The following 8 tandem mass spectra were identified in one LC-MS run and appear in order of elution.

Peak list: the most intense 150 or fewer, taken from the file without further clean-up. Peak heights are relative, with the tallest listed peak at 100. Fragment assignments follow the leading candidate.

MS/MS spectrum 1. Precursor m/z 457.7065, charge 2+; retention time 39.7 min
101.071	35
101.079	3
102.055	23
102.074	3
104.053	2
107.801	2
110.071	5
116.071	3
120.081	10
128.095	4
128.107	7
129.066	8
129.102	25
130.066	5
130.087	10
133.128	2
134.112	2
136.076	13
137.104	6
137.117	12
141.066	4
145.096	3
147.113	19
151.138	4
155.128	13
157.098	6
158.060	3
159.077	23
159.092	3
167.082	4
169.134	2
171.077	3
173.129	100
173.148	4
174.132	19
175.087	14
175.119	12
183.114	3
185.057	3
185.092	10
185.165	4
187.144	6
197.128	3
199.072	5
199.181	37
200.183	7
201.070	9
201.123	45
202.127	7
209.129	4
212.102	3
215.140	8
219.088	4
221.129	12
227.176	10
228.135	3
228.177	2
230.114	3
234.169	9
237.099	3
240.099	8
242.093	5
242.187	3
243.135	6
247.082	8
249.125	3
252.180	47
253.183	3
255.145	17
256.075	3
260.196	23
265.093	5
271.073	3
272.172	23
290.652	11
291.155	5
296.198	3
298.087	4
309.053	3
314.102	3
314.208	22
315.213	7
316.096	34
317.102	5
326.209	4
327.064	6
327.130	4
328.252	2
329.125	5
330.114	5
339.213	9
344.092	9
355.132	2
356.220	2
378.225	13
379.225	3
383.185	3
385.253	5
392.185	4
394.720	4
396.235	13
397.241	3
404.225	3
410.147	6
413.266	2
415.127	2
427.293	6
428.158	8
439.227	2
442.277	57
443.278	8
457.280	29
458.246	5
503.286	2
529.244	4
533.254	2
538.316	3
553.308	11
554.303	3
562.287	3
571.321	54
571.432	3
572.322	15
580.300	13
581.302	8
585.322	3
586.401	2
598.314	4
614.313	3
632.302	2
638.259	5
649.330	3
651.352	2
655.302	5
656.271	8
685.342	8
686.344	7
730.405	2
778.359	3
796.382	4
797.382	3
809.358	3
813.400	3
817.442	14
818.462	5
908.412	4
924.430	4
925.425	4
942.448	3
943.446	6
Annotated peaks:
ion	m/z
y1+	175.119
y2+	272.172
y3+	385.253
y4+	442.277
y5+	571.321
b2+	344.092
y2-NH3+	255.145
y5-H2O+	553.308
a2+	316.096
E immonium	102.055
a2+ 13C	317.102
y4+ 13C	443.278
y5+ 13C	572.322
Peptide: DC[+125.0477]EGLPR
Confidence: strong, 90%
Other candidates: -
Protein: 5'-3' exoribonuclease 2 (XRN2, Q9H0D6) | Protein positions: 275-281

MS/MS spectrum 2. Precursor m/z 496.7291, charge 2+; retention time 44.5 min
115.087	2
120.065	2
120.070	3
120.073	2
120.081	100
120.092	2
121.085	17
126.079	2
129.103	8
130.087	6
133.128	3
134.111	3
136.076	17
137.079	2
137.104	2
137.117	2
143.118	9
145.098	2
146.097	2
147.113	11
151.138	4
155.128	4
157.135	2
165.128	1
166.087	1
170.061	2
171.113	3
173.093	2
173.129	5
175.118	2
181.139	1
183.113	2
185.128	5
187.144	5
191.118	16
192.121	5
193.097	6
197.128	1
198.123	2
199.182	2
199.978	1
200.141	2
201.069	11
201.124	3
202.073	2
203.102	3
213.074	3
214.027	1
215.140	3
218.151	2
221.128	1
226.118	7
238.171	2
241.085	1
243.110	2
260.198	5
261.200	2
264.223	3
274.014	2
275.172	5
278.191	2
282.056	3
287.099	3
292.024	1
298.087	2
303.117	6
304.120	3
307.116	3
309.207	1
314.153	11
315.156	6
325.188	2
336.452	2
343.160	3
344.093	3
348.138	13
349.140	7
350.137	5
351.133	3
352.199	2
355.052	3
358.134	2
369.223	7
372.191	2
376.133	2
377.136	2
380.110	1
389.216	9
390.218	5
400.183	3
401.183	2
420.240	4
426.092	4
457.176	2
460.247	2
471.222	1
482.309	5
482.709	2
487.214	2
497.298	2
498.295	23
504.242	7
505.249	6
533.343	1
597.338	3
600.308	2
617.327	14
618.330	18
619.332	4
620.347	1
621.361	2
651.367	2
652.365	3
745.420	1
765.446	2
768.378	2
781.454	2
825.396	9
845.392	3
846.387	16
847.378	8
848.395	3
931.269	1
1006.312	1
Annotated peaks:
ion	m/z
y1+	147.113
y2+	218.151
y3+	275.172
y4+	389.216
y5+	504.242
y6+	617.327
y7+	845.392
b2+	376.133
y1-H2O+	129.103
y1-NH3+	130.087
y2-H2O+	200.141
y2-NH3+	201.124
y4-NH3+	372.191
y5-NH3+	487.214
a2+	348.138
int NGA	243.110
int DNG	287.099
int LDN	343.160
int DNGA	358.134
int LDNG	400.183
int C[+125.0477]LD	457.176
F immonium	120.081
F immonium 13C	121.085
y4+ 13C	390.218
int LDNG 13C	401.183
Peptide: FC[+125.0477]LDNGAK
Confidence: strong, 90%
Other candidates: -
Protein: Phosphoglycerate kinase 1 (PGK1, P00558) | Protein positions: 49-56

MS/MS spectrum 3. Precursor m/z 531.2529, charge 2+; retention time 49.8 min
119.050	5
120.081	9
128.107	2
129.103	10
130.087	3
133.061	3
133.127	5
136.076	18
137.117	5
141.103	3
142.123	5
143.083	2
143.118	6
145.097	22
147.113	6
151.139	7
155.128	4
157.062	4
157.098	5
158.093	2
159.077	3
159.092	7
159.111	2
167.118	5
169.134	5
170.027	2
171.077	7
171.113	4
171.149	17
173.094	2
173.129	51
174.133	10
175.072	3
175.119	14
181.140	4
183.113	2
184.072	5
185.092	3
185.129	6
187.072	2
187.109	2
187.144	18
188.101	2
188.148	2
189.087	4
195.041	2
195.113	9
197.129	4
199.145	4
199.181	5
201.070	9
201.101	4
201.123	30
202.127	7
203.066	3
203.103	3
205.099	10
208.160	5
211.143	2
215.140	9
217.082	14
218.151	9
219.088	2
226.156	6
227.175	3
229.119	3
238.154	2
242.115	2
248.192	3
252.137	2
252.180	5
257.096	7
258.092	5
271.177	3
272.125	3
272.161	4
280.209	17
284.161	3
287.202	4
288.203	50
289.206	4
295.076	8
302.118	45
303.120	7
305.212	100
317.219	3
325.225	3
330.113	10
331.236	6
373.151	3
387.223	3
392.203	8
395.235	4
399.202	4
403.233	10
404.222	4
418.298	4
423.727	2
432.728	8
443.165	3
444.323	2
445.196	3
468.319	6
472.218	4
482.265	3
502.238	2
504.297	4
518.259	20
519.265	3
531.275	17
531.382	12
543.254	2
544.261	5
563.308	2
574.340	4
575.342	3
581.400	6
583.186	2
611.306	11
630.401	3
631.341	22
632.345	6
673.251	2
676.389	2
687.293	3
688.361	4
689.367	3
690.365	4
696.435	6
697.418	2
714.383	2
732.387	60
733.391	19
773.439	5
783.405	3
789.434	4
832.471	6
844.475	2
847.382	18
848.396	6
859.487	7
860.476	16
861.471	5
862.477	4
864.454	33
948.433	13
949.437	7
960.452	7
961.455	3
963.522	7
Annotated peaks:
ion	m/z
y1+	175.119
y2+	288.203
y3+	403.233
y4+	518.259
y5+	631.341
y6+	732.387
y7+	960.452
b2+	330.113
y1-NH3+	158.093
y2-NH3+	271.177
y6-H2O+	714.383
y7-NH3++	472.218
a2+	302.118
int TLDD	445.196
y2+ 13C	289.206
a2+ 13C	303.120
y4+ 13C	519.265
y5+ 13C	632.345
y6+ 13C	733.391
y7+ 13C	961.455
Peptide: TC[+125.0477]TLDDLR
Confidence: strong, 90%
Other candidates: -
Protein: Intermembrane lipid transfer protein VPS13C (VPS13C, Q709C8) | Protein positions: 1997-2004

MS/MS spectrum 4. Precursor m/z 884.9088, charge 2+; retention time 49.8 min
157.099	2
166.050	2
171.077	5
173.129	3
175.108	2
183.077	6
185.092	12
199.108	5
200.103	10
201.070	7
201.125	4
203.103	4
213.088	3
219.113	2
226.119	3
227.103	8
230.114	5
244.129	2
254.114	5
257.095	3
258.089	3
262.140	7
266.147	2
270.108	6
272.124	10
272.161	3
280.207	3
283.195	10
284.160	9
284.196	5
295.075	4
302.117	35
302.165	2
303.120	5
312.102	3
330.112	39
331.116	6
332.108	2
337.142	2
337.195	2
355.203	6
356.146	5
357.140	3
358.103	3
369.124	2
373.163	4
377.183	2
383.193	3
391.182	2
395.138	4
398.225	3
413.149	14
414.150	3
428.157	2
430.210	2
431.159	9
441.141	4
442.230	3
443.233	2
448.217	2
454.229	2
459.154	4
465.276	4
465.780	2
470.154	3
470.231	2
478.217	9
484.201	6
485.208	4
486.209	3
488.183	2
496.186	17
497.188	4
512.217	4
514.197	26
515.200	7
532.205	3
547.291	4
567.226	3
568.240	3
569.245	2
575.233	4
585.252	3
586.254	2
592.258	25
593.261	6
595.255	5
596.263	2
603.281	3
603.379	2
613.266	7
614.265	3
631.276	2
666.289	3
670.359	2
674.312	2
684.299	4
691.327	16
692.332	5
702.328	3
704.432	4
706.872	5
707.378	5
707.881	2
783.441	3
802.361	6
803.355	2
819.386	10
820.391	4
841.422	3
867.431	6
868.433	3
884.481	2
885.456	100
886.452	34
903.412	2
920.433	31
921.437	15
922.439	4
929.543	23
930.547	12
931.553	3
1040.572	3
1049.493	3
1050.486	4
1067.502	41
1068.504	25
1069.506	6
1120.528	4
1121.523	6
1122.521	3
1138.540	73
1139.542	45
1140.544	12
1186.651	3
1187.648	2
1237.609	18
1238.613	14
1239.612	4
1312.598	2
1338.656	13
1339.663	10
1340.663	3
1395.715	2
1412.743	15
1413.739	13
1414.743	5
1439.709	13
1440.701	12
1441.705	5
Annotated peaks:
ion	m/z
y2+	262.140
y3+	391.182
y4+	478.217
y5+	592.258
y6+	691.327
y7+	819.386
y8+	920.433
y9+	1067.502
y10+	1138.540
y11+	1237.609
y12+	1338.656
y13+	1439.709
b2+	330.112
b3+	431.159
b4+	532.205
b5+	631.276
y2-H2O+	244.129
y5-NH3+	575.233
y7-NH3+	802.361
y8-NH3+	903.412
y9-H2O+	1049.493
y10-H2O+	1120.528
b2-H2O+	312.102
b3-H2O+	413.149
b4-H2O+	514.197
b5-H2O+	613.266
b6-H2O+	684.299
a2+	302.117
a5+	603.281
int TV-CO	173.129
int TT-CO	175.108
int TT-H2O	185.092
int TV	201.125
int TT	203.103
int AF	219.113
int TQ	230.114
int TVA	272.161
int SED	332.108
int FTQ	377.183
int AFTQ	448.217
a2+ 13C	303.120
b2+ 13C	331.116
b3-H2O+ 13C	414.150
b4-H2O+ 13C	515.200
y5+ 13C	593.261
b5-H2O+ 13C	614.265
y6+ 13C	692.332
y7+ 13C	820.391
y8+ 13C	921.437
y8+ 13C2	922.439
y9+ 13C	1068.504
y9+ 13C2	1069.506
y10-H2O+ 13C	1121.523
y10-H2O+ 13C2	1122.521
y10+ 13C	1139.542
y10+ 13C2	1140.544
y11+ 13C	1238.613
y11+ 13C2	1239.612
y12+ 13C	1339.663
y12+ 13C2	1340.663
y13+ 13C	1440.701
y13+ 13C2	1441.705
Peptide: TC[+125.0477]TTVAFTQVNSEDK
Confidence: strong, 90%
Other candidates: -
Protein: Large ribosomal subunit protein eL8 (RPL7A, P62424) | Protein positions: 198-212

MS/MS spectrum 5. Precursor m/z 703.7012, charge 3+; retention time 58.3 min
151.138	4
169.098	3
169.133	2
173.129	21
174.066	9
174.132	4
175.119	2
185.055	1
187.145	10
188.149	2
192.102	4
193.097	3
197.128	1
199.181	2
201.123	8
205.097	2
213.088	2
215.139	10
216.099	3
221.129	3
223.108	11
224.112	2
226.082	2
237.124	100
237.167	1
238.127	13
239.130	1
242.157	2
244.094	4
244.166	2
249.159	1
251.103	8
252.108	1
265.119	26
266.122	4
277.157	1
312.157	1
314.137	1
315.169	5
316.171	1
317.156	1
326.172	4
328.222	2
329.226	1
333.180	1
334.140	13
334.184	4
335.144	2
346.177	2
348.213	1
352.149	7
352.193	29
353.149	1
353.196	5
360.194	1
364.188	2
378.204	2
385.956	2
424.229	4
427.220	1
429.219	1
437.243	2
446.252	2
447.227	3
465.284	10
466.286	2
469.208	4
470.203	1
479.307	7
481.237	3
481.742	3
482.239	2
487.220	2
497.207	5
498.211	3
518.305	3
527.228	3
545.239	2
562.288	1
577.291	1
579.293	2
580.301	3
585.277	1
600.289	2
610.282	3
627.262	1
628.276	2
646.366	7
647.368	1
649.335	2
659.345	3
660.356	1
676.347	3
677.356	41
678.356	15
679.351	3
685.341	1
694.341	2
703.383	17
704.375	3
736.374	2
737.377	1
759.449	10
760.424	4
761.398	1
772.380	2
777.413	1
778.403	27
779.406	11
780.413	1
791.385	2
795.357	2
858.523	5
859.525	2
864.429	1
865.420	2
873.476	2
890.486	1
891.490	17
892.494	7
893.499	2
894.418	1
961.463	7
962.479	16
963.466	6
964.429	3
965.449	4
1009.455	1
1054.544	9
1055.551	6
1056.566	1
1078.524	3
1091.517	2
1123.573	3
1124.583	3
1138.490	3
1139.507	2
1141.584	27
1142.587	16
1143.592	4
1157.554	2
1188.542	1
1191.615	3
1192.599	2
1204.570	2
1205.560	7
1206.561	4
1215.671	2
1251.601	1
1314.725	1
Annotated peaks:
ion	m/z
y1+	175.119
y3+	518.305
y4+	646.366
y5+	759.449
y6+	858.523
y9+	1215.671
b2+	169.098
b8+	795.357
b9+	894.418
b10+	1009.455
b11+	1138.490
y4-NH3++	315.169
y14-NH3++	864.429
y16-NH3++	962.479
y4+ 13C	647.368
y6+ 13C	859.525
Peptide: APPVDDAEVDELVLQTK(gg)R
Confidence: strong, 90%
Other candidates: -
Chemical formula: C90H149N25O33 | Theoretical neutral mass: 2108.0750 Da | Protein: Tyrosine-protein kinase BAZ1B (BAZ1B, Q9UIG0) | Protein positions: 1319-1336

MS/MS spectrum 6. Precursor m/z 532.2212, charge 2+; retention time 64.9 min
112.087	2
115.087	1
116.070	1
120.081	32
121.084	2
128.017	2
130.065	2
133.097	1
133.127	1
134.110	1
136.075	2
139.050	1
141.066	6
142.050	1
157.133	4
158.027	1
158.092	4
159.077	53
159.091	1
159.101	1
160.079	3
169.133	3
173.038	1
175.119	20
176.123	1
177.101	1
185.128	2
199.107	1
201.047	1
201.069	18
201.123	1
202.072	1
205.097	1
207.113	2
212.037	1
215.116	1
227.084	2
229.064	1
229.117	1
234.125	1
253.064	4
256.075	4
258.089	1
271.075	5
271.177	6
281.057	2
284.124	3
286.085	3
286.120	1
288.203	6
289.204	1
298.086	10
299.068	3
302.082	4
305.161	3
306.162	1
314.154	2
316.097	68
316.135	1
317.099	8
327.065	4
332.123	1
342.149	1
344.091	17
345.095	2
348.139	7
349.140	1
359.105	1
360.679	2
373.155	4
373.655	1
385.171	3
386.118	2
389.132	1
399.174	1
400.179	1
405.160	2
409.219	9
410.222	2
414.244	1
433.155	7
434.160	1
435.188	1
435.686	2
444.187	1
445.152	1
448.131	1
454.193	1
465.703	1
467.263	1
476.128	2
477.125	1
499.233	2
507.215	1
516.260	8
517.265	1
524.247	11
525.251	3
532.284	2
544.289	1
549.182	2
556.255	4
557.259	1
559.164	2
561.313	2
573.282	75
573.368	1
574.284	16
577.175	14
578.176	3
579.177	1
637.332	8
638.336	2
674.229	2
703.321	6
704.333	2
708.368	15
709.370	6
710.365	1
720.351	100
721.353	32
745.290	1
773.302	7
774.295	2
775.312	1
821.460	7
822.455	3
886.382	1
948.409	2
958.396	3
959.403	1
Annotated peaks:
ion	m/z
y1+	175.119
y2+	288.203
y3+	516.260
y4+	573.282
y5+	720.351
y5++	360.679
y6+	948.409
b2+	344.091
y1-NH3+	158.092
y2-NH3+	271.177
y3-NH3+	499.233
y4-NH3+	556.255
y5-NH3+	703.321
a2+	316.097
int FG-CO	177.101
int FG	205.097
int GC[+125.0477]-CO	258.089
int GC[+125.0477]	286.085
int C[+125.0477]L-CO	314.154
int C[+125.0477]L	342.149
int C[+125.0477]FG	433.155
R-NH3 immonium	112.087
F immonium	120.081
F immonium 13C	121.084
y1+ 13C	176.123
y2+ 13C	289.204
a2+ 13C	317.099
b2+ 13C	345.095
int C[+125.0477]FG 13C	434.160
y3+ 13C	517.265
y4-NH3+ 13C	557.259
y4+ 13C	574.284
y5+ 13C	721.353
Peptide: DC[+125.0477]FGC[+125.0477]LR
Confidence: strong, 90%
Other candidates: -
Protein: Barrier-to-autointegration factor (BANF1, O75531) | Protein positions: 76-82

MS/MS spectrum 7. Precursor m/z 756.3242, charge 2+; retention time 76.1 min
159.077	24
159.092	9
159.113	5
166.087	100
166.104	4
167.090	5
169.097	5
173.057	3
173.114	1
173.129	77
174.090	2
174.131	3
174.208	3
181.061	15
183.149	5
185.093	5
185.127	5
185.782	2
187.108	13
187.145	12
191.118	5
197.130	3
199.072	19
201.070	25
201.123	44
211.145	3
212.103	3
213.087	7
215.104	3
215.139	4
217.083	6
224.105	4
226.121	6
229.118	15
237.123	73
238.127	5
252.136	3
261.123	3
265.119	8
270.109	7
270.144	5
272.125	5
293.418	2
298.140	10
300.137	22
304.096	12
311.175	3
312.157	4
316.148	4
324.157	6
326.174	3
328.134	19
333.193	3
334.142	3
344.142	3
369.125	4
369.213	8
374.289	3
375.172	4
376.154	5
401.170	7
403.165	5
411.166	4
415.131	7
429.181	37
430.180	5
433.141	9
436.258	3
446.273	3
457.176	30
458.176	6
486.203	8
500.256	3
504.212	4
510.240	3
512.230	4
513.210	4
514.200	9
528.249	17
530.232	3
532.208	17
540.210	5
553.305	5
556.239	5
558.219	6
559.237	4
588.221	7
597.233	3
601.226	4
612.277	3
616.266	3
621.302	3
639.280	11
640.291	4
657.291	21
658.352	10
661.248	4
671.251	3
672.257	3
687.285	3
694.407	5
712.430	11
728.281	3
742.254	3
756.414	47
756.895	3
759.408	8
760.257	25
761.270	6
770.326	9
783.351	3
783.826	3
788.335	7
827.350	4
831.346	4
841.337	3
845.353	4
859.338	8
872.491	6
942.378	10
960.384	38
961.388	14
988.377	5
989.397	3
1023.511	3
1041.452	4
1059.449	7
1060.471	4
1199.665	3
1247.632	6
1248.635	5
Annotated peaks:
ion	m/z
y1+	166.087
y2+	237.123
y3+	324.157
b2+	201.123
b3+	429.181
b4+	528.249
b5+	657.291
b6+	788.335
b7+	845.353
b8+	960.384
b9+	1059.449
b3-H2O+	411.166
b4-H2O+	510.240
b5-H2O+	639.280
b6-H2O+	770.326
b7-H2O+	827.350
b8-H2O+	942.378
a2+	173.129
a4+	500.256
int SA	159.077
int GD	173.057
int DV-CO	187.108
int ES-H2O	199.072
int DV	215.104
int ES	217.083
int VE	229.118
int GDV	272.125
int VES-H2O	298.140
int VC[+125.0477]-CO	300.137
int MGD	304.096
int VES	316.148
int VC[+125.0477]	328.134
int GDVE	401.170
int MGDV	403.165
int EMGD	433.141
int C[+125.0477]VE	457.176
y1+ 13C	167.090
a2+ 13C	174.131
y2+ 13C	238.127
b3+ 13C	430.180
int C[+125.0477]VE 13C	458.176
b8+ 13C	961.388
Peptide: TVC[+125.0477]VEMGDVESAF
Confidence: strong, 90%
Other candidates: -
Protein: 4-trimethylaminobutyraldehyde dehydrogenase (ALDH9A1, P49189) | Protein positions: 482-494

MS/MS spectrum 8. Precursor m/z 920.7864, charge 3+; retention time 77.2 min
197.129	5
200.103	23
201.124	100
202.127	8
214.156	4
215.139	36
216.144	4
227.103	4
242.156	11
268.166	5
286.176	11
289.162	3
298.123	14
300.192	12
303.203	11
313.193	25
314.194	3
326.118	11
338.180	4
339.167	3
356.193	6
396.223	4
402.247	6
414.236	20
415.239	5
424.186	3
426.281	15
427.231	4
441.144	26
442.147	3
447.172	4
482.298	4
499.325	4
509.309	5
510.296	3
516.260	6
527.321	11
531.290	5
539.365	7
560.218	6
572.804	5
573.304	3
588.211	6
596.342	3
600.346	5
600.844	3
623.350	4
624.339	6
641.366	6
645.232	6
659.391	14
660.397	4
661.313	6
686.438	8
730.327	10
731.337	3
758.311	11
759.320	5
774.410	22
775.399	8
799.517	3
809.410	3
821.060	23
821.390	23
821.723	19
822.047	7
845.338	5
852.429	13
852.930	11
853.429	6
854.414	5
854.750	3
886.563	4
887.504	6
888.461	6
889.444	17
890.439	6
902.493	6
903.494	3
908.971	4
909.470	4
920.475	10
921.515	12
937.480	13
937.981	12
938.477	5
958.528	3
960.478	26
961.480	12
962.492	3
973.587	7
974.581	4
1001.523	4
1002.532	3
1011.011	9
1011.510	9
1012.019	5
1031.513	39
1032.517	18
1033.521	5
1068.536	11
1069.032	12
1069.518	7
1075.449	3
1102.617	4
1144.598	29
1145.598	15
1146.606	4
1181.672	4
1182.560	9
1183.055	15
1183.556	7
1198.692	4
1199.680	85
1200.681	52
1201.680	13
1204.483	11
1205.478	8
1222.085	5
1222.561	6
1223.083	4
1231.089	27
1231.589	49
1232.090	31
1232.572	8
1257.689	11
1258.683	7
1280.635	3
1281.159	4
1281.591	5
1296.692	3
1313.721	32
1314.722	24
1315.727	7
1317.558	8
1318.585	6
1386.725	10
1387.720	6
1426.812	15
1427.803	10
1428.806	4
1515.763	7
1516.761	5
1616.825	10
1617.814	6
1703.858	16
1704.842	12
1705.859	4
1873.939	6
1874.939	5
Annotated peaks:
ion	m/z
y2+	289.162
y3+	402.247
y4+	531.290
y5+	659.391
y6+	774.410
y7+	889.444
y8+	960.478
y9+	1031.513
y9++	516.260
y10+	1144.598
y10++	572.804
y11+	1257.689
y12+	1386.725
y13+	1515.763
y14+	1616.825
y15+	1703.858
y15++	852.429
y16++	908.971
y17+	1873.939
y17++	937.480
y18++	1011.011
y19++	1068.536
y20++	1182.560
y21++	1231.089
y21+++	821.060
b2+	201.124
b3+	300.192
y21-H2O++	1222.085
y21-NH3++	1222.561
int PC[+125.0477]D	441.144
int STEE	447.172
int PC[+125.0477]DF	588.211
int PC[+125.0477]DFG	645.232
b2+ 13C	202.127
int PC[+125.0477]D 13C	442.147
y10++ 13C	573.304
y5+ 13C	660.397
y21+++ 13C	821.390
y21+++ 13C2	821.723
y15++ 13C	852.930
y15++ 13C2	853.429
y7+ 13C	890.439
y16++ 13C	909.470
y17++ 13C	937.981
y17++ 13C2	938.477
y8+ 13C	961.480
y18++ 13C	1011.510
y18++ 13C2	1012.019
y9+ 13C	1032.517
y9+ 13C2	1033.521
y19++ 13C	1069.032
y10+ 13C	1145.598
y10+ 13C2	1146.606
y20++ 13C	1183.055
y20++ 13C2	1183.556
y21++ 13C	1231.589
y21++ 13C2	1232.090
y11+ 13C	1258.683
y12+ 13C	1387.720
y13+ 13C	1516.761
y17+ 13C	1874.939
Peptide: TVVPC[+125.0477]DFGLSTEEILAADDKELNR
Confidence: strong, 90%
Other candidates: -
Protein: Protein KRI1 homolog (KRI1, Q8N9T8) | Protein positions: 527-550

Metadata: The biological material was derived from Homo sapiens. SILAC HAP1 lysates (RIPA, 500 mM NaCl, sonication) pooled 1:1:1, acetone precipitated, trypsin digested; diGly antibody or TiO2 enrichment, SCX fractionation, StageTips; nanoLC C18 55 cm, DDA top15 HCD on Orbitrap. Conditions of this sample: strain: HAP1; material: cells; dose: 5 µM; time: 4 hours; extract: diGly (ubiquitin remnant) peptide enrichment. The proteins were cleaved with trypsin. Precursors were fragmented using HCD; instrument: Q Exactive Plus.